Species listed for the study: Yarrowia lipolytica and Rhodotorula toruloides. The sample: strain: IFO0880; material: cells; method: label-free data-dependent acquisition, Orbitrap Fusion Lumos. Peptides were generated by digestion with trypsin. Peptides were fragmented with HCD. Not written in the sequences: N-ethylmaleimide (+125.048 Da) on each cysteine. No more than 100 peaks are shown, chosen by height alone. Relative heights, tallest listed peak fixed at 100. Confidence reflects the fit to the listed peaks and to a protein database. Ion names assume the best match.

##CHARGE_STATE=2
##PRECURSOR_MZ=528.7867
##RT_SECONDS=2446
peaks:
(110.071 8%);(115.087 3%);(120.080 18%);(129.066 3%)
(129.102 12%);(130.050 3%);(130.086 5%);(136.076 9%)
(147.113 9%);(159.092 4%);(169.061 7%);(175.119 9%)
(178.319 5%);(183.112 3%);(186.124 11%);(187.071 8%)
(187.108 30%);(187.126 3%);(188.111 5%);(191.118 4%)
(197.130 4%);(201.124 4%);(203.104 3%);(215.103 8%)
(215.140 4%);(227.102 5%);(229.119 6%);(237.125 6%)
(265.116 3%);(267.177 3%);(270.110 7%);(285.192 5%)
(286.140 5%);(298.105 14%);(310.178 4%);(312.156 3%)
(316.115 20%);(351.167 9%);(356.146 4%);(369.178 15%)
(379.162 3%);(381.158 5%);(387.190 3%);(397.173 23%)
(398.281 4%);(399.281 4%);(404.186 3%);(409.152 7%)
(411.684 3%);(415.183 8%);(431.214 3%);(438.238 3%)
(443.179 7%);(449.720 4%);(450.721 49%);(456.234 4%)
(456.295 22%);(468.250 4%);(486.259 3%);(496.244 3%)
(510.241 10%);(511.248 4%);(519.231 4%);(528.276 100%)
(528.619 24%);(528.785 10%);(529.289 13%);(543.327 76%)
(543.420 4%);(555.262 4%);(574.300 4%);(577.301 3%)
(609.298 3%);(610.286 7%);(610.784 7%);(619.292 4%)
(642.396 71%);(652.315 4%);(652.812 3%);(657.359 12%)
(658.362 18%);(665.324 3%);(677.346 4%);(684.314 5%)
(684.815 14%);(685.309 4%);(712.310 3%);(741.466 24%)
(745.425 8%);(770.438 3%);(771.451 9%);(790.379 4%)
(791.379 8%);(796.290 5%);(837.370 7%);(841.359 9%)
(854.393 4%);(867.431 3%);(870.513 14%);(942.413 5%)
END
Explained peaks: 175.119 [y1 +R]; 456.295 [y4 +PLA]; 543.327 [y5 +S]; 642.396 [y6 +V]; 741.466 [y7 +V]; 870.513 [y8 +E]; 187.071 [b2 +EG]; 316.115 [b3 +E]; 415.183 [b4 +V]; 169.061 [b2-H2O]; 298.105 [b3-H2O]; 397.173 [b4-H2O]; 496.244 [b5-H2O]; 387.190 [a4]; 286.140 [GEV internal]
Candidate: EGEVVSPLAR
ID confidence: 99%
Modified residues: none
Calculated mass: 1055.5611 Da
Precursor error: -2.2 ppm
Cleavages seen: 6 of 9
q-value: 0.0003
Residues whose order the peaks leave open: E1-G2, P7-A9